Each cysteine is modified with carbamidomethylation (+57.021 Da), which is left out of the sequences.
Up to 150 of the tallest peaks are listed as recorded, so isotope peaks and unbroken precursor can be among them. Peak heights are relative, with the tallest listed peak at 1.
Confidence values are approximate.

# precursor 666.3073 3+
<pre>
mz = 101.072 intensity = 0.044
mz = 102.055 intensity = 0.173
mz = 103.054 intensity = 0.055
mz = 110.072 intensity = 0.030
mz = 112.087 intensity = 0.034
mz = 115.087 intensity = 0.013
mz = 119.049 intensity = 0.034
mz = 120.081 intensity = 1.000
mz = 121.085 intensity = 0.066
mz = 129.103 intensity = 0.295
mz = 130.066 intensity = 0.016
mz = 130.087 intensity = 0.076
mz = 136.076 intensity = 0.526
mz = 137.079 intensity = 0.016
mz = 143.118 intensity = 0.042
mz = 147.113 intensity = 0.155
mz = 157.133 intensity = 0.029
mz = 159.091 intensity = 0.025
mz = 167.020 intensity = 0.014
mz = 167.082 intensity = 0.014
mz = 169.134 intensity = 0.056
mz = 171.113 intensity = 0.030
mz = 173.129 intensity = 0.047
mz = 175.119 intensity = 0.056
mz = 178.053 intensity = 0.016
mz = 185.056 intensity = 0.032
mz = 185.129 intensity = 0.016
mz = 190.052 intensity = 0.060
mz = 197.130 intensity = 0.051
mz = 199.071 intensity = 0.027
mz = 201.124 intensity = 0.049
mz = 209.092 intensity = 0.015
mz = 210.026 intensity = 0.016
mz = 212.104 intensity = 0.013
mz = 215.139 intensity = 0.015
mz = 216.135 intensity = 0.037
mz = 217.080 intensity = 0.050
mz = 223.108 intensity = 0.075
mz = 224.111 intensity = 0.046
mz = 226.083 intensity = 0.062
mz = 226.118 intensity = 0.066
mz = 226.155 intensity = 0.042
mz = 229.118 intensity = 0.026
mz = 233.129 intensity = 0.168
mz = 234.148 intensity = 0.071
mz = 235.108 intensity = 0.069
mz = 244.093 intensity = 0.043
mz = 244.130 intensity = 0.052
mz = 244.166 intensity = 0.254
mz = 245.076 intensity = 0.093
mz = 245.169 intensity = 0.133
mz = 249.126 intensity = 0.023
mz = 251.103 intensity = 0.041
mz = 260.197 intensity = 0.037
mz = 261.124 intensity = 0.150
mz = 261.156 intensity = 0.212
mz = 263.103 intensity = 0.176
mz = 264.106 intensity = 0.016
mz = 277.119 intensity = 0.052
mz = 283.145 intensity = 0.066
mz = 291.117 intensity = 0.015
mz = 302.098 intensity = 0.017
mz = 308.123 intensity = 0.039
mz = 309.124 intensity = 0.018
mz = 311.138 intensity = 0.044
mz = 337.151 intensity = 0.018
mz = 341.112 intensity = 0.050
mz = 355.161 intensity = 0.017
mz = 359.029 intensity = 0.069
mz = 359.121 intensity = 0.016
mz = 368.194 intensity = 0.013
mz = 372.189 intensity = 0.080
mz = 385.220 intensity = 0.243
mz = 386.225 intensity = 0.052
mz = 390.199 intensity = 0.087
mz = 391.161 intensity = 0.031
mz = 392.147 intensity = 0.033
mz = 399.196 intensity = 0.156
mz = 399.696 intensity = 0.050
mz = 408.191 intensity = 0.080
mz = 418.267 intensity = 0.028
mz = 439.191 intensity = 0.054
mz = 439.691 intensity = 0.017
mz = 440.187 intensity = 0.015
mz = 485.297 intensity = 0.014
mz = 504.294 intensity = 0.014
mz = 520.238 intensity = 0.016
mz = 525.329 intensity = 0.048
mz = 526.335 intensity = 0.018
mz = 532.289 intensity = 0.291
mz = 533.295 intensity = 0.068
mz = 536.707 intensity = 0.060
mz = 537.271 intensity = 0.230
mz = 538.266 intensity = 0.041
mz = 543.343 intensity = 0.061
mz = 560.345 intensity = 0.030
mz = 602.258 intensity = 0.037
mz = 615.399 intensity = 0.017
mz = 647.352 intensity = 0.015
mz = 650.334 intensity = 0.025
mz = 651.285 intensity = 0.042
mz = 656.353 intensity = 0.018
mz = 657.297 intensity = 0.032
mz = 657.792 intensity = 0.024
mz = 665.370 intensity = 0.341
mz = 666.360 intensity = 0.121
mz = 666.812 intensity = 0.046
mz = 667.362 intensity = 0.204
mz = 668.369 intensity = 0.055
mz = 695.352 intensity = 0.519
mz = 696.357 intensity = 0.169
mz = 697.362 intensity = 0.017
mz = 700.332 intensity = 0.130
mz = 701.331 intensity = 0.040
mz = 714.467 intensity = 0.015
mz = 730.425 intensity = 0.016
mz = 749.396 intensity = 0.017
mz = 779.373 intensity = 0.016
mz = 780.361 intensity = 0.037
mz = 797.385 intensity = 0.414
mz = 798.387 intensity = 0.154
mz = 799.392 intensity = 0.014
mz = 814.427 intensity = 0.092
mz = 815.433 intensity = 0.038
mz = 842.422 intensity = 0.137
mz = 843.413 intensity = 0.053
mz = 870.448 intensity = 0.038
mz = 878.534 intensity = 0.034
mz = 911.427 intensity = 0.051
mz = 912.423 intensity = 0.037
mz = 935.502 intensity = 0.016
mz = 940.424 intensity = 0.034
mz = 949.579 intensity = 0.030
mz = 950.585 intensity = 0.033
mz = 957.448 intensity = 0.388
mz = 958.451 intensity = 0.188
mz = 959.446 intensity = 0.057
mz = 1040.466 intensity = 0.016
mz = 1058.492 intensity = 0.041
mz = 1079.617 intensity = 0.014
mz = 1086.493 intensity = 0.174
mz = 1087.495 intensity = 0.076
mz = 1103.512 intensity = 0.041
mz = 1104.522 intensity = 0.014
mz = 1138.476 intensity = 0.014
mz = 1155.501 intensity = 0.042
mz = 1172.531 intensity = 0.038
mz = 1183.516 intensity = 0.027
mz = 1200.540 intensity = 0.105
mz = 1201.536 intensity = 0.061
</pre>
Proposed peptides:
* RIDFYFDENPYFENK 99%
Elemental formula: C94H125N21O28
Mass error: -0.1 ppm
Measured neutral mass: 1995.900 Da
Peak annotations: imm(F) = 120.081, imm(Y) = 136.076, b_5 = 695.352, y_6 = 797.385, b_7 = 957.448, y_1-H2O = 129.103, b_4 = 532.289, b_3 = 385.220, y_4 = 537.271, y_2 = 261.156, a_5 = 667.362, b_7 isotope = 958.451, internal DF = 263.103, b_8 = 1086.493, imm(E) = 102.055, b_5 isotope = 696.357, internal PY-CO = 233.129, y_6 2+ = 399.196, y_1 = 147.113, y_6 isotope = 798.387, internal PY = 261.124, b_6 = 842.422, y_5 = 700.332, b_9 = 1200.540, internal DE = 245.076, a_6 = 814.427, y_3 = 390.199, internal PYF = 408.191, y_3-H2O = 372.189, y_1-NH3 = 130.087, b_8 isotope = 1087.495, internal DF-CO = 235.108, b_4 isotope = 533.295, imm(F) isotope = 121.085, internal FY-CO = 283.145, internal EN-H2O = 226.083, b_9 isotope = 1201.536, a_5 isotope = 668.369, internal FE = 277.119, y_2-NH3 = 244.130, b_3 isotope = 386.225, y_7 = 911.427, internal DEN-H2O = 341.112, internal DE-CO = 217.080, y_6 2+ isotope = 399.696, internal ID-CO = 201.124, internal FY = 311.138, internal EN = 244.093, y_9 = 1155.501, a_8 = 1058.492, y_5 isotope = 701.331, a_9 = 1172.531, a_6 isotope = 815.433, y_6-NH3 = 780.361, y_7 isotope = 912.423, imm(R-NH3) = 112.087, b_7-NH3 = 940.424, internal FDE = 392.147, internal FEN = 391.161, b_9-NH3 = 1183.516, internal ID = 229.118, internal FE-CO = 249.126, b_5 2nd isotope = 697.362, y_8 = 1040.466, imm(Y) isotope = 137.079, y_6-H2O = 779.373, y_4-NH3 = 520.238, internal DEN = 359.121, internal DF isotope = 264.106, y_9-NH3 = 1138.476, a_4 = 504.294, y_6 2nd isotope = 799.392, internal NP = 212.104, b_3-NH3 = 368.194

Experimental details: The biological source of the sample is Homo sapiens. Experimental condition: material: colon tissue; method: LC-MS/MS, Q Exactive HF. Fragmentation: HCD.